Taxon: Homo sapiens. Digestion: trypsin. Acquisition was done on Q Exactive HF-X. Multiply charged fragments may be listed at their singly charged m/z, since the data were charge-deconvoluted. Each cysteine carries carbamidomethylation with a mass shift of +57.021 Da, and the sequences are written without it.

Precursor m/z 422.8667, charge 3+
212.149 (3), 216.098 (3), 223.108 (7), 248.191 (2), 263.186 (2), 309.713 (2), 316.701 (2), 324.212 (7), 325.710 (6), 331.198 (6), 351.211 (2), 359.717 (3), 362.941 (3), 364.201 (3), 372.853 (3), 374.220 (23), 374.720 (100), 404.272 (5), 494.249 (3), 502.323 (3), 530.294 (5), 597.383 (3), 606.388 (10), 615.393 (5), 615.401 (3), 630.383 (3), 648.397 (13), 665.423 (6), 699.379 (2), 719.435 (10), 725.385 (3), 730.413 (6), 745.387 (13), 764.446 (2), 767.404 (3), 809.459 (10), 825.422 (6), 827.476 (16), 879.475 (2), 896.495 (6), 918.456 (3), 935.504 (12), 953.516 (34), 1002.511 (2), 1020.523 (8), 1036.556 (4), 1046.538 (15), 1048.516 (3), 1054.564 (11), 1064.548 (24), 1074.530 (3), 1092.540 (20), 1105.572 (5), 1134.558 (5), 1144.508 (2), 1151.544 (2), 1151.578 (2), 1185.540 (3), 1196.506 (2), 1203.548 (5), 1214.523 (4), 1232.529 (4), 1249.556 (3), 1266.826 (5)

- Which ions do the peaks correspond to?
  216.10: b2 | 331.20: y3 | 597.38: y5-H2O | 615.39: y5 | 730.41: y6 | 809.46: y7-H2O | 827.48: y7 | 896.50: y8-H3PO4 | 953.52: y9-H3PO4 | 1054.56: y10-H3PO4

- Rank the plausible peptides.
  NTGS[Phospho]PDRKPSK
Confidence: near certain

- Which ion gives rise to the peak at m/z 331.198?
  The annotation at m/z 331.198 is y3, which stands for the last 3 residues (PSK), charge 1+.

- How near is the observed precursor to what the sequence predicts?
  Using the theoretical m/z of 422.8661, one obtains an error of +1.4 ppm.

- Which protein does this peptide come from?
  Tyrosine-protein kinase BAZ1B (BAZ1B, Q9UIG0), residues 309 to 319.